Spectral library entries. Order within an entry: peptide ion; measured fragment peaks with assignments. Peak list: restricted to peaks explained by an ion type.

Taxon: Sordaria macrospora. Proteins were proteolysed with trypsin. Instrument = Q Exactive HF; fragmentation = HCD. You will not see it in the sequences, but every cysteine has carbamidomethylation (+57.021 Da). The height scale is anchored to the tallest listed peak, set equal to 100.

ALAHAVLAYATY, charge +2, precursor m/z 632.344
> Ion at 110.072, int. 24 "imm. H"
> Ion at 136.076, int. 100 "imm. Y"
> Ion at 145.097, int. 4 "AT-CO internal"
> Ion at 157.134, int. 4 "a2"
> Ion at 173.092, int. 15 "AT internal"
> Ion at 181.108, int. 4 "AH-CO internal"
> Ion at 182.082, int. 45 "y1"
> Ion at 185.129, int. 4 "b2"
> Ion at 209.104, int. 11 "AH internal"
> Ion at 265.119, int. 11 "y2-H2O"
> Ion at 283.130, int. 36 "y2"
> Ion at 336.156, int. 17 "y3-H2O"
> Ion at 365.229, int. 6 "b8-H2O^2"
> Ion at 393.222, int. 14 "b4"
> Ion at 436.265, int. 11 "a5"
> Ion at 464.262, int. 35 "b5"
> Ion at 535.336, int. 5 "a6"
> Ion at 563.333, int. 41 "b6"
> Ion at 676.416, int. 36 "b7"
> Ion at 719.463, int. 3 "a8"
> Ion at 747.453, int. 54 "b8"
> Ion at 910.512, int. 19 "b9"
Probability: 99%

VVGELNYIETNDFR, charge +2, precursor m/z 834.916
> Ion at 120.082, int. 5 "imm. F"
> Ion at 136.076, int. 7 "imm. Y"
> Ion at 157.097, int. 5 "VG internal"
> Ion at 159.077, int. 6 "GE-CO internal"
> Ion at 171.150, int. 99 "a2"
> Ion at 175.119, int. 19 "y1"
> Ion at 187.072, int. 24 "GE internal"
> Ion at 199.144, int. 53 "b2"
> Ion at 228.134, int. 9 "LN internal"
> Ion at 243.134, int. 7 "EL internal"
> Ion at 256.165, int. 31 "b3"
> Ion at 286.141, int. 29 "VGE internal"
> Ion at 300.154, int. 24 "GEL internal"
> Ion at 322.188, int. 100 "y2"
> Ion at 357.215, int. 13 "a4"
> Ion at 385.209, int. 20 "b4"
> Ion at 391.196, int. 12 "LNY internal"
> Ion at 399.223, int. 8 "VGEL internal"
> Ion at 414.196, int. 5 "GELN internal"
> Ion at 551.254, int. 4 "y4"
> Ion at 577.265, int. 5 "y9-H2O^2"
> Ion at 652.308, int. 34 "y5"
> Ion at 764.320, int. 5 "y6-NH3"
> Ion at 775.396, int. 5 "b7"
> Ion at 781.350, int. 71 "y6"
> Ion at 894.435, int. 89 "y7"
> Ion at 1057.495, int. 55 "y8"
> Ion at 1154.496, int. 6 "y9-NH3"
> Ion at 1171.547, int. 75 "y9"
> Ion at 1284.617, int. 49 "y10"
> Ion at 1453.638, int. 6 "y12-NH3"
> Ion at 1470.689, int. 58 "y12"
Probability: 99%